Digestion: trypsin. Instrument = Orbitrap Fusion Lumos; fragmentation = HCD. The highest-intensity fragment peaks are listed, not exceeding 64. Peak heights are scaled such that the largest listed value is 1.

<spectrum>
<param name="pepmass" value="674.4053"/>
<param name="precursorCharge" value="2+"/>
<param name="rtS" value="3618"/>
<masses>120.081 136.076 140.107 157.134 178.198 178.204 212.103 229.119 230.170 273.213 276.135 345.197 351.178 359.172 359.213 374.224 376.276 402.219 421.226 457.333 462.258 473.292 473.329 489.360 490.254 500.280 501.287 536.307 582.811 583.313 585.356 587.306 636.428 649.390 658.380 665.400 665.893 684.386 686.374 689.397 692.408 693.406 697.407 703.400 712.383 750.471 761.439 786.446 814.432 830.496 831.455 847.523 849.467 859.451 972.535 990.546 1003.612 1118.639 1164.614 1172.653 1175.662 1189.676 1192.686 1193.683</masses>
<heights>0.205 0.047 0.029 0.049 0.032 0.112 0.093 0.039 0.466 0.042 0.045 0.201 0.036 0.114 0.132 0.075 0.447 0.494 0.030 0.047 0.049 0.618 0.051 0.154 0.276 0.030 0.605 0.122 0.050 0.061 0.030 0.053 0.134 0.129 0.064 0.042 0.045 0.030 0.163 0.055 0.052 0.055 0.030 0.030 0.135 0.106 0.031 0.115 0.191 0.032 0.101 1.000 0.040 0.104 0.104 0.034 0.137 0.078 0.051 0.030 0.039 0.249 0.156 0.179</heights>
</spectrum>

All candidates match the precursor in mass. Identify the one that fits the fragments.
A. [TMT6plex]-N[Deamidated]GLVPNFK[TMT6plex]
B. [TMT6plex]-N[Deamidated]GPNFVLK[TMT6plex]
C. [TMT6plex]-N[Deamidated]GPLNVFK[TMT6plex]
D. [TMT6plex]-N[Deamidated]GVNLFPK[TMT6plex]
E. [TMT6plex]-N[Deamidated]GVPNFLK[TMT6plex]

[TMT6plex]-N[Deamidated]GVPNFLK[TMT6plex], candidate E. The counts of b and y ions that match are 5 for A, 7 for B, 5 for C, 8 for D and 12 for E.

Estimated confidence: secure
Ions assigned:
| m/z | ion |
|---|---|
| 847.523 | y5 |
| 473.292 | a3 |
| 501.287 | b3 |
| 402.219 | b2 |
| 230.170 | cleaved tag |
| 376.276 | y1 |
| 120.081 | immonium F |
| 345.197 | b1 |
| 489.360 | y2 |
| 1003.612 | y7 |
| 712.383 | b5 |
| 636.428 | y3 |
| 359.172 | int PNF |
| 750.471 | y4 |
| 972.535 | b7 |
| 859.451 | b6 |
| 831.455 | a6 |
| 212.103 | int PN |
| 374.224 | a2 |
| 665.893 | prec-17^2+ |
| 665.400 | prec-18^2+ |
| 830.496 | y5-17 |
| 684.386 | a5 |